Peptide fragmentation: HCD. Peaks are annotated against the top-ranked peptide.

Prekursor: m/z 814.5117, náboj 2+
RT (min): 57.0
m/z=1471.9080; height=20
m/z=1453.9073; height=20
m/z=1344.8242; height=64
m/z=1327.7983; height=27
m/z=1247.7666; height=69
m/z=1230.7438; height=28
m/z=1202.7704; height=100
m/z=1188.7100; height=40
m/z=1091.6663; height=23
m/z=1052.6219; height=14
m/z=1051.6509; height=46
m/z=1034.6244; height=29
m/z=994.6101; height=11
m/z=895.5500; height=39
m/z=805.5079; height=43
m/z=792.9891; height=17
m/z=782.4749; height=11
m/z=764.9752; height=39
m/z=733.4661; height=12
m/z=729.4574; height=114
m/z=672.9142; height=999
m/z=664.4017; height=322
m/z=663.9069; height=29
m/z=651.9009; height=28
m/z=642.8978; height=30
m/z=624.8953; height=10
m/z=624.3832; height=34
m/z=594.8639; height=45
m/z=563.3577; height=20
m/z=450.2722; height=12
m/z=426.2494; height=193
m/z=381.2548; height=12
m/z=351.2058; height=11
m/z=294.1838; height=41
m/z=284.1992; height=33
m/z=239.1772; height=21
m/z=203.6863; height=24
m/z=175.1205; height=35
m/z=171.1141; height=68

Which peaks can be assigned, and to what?
171.11 is b2, 175.12 is y1, 284.20 is b3, 294.18 is internal-PPV, 351.21 is internal-PPVG, 381.25 is b4, 426.25 is y4, 450.27 is internal-PPVGV, 563.36 is internal-PPVGVL, 624.38 is y12²⁺, 663.91 is y13-H2O²⁺, 664.40 is y13-NH3²⁺, 672.91 is y13²⁺, 729.46 is y14²⁺, 733.47 is b8, 764.98 is y15²⁺, 782.47 is y7, 805.51 is prec-H2O²⁺, 895.55 is y8, 1034.62 is y10-NH3, 1051.65 is y10, 1202.77 is b12, 1230.74 is y12-NH3, 1247.77 is y12, 1327.80 is y13-NH3, 1344.82 is y13, 1453.91 is b15

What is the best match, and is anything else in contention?
VALPPVGVLSLRPPGR
P(correct): 0.99